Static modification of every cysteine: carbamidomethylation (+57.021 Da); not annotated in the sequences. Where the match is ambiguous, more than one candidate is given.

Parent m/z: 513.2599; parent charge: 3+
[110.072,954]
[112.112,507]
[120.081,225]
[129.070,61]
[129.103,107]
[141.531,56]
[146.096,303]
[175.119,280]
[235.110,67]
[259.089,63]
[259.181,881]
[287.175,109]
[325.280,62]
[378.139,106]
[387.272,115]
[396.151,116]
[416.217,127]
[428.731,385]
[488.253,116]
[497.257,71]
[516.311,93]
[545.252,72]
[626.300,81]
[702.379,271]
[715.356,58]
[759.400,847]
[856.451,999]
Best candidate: [Delta:H(2)C(2)]-FLEEHPGGEEVLR [fairly confident, 85%] or none of these [doubtful, 15%]
Theoretical neutral mass: 1536.7573 Da
Bonds covered: 9 of 12
Protein: Cytochrome b5 (CYB5A, P00167)
Position in protein: 40-52
Organism: Homo sapiens
Neutral mass: 1536.758 Da
Stretches of unproven order: F1-L2, G8-E9, V11-L12
Assigned peaks:
[110.072,954] = imm H
[112.112,507] = ?
[120.081,225] = imm F
[129.070,61] = ?
[129.103,107] = ?
[141.531,56] = ?
[146.096,303] = a1
[175.119,280] = y1
[235.110,67] = ?
[259.089,63] = ?
[259.181,881] = a2
[287.175,109] = b2
[325.280,62] = ?
[378.139,106] = internal EEH-18
[387.272,115] = y3
[396.151,116] = internal EEH
[416.217,127] = b3
[428.731,385] = y8(2+)
[488.253,116] = y9-18(2+)
[497.257,71] = y9(2+)
[516.311,93] = y4
[545.252,72] = b4
[626.300,81] = y11(2+)
[702.379,271] = y6
[715.356,58] = ?
[759.400,847] = y7
[856.451,999] = y8

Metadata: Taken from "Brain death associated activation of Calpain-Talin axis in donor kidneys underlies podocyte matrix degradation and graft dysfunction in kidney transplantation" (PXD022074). Source organism: Homo sapiens. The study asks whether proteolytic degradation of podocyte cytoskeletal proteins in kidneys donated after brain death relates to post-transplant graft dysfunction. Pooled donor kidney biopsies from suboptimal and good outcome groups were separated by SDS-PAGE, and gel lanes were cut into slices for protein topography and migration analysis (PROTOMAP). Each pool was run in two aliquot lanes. Sample details: run type: fraction series; material: kidney cortex biopsy, pooled; fraction: gel slice 22. Proteins were proteolysed with trypsin. The mass spectrometer was Q Exactive HF.